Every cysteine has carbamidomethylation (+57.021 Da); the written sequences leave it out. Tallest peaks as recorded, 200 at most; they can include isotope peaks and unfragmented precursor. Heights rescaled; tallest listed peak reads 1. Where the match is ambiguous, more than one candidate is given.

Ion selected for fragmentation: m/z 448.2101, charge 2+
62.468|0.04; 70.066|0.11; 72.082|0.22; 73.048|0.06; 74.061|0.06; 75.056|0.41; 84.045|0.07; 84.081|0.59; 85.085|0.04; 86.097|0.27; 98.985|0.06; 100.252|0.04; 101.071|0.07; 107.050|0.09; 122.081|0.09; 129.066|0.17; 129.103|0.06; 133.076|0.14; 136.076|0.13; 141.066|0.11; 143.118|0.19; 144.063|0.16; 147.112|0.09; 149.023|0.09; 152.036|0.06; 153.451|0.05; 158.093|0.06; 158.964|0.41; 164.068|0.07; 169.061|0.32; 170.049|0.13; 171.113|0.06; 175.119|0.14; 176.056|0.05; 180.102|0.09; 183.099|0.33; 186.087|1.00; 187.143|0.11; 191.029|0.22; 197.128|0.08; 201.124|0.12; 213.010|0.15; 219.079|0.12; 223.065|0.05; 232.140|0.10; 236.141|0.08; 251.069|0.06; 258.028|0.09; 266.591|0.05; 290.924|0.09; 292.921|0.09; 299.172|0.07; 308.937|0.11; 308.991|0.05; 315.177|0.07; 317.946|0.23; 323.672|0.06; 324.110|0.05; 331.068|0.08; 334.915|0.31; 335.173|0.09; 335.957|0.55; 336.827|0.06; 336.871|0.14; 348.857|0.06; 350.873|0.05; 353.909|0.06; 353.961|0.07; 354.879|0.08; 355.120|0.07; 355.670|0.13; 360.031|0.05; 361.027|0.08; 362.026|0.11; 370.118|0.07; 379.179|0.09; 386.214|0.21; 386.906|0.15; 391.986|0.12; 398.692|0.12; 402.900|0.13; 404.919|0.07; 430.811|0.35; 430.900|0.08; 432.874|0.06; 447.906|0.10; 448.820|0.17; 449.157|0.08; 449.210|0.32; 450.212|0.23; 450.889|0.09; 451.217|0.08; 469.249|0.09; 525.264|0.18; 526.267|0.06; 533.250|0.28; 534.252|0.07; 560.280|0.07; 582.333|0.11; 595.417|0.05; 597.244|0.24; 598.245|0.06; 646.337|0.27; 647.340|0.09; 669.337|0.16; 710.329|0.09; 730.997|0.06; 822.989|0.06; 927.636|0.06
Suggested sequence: GQIM(ox)AM(ox)GR
Assignment confidence: 99%
Modifications: oxidation on M4 and oxidation on M6; Theoretical neutral mass: 894.4052 Da; Mass error: +0.5 ppm; Explained intensity: 26%; Backbone bonds with an ion: 5 of 7; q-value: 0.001; Neutral mass: 894.406 Da; Residues the ladder does not order: G1-Q2, M4-A5
Fragment ions: 84.045 is Imm-Q-NH3 | 86.097 is Imm-L/I | 101.071 is Imm-Q | 158.093 is a2 | 169.061 is b2-NH3 | 175.119 is y1 | 186.087 is b2 | 232.140 is y2 | 299.172 is b3 | 315.177 is y3-CH4SO | 323.672 is y6-CH4SO^2 | 355.670 is y6^2 | 379.179 is y3 | 386.214 is y4-CH4SO | 533.250 is y5-CH4SO | 534.252 is y5-CH4SO iso1 | 597.244 is y5 | 598.245 is y5 iso1 | 646.337 is y6-CH4SO | 647.340 is y6-CH4SO iso1 | 710.329 is y6

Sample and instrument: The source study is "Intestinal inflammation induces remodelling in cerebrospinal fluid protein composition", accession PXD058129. The sample material stems from Mus musculus. Experimental condition: material: cerebrospinal fluid; extract: ENRICH-iST bead enrichment. Digestion was done with trypsin. Acquisition was done on Q Exactive.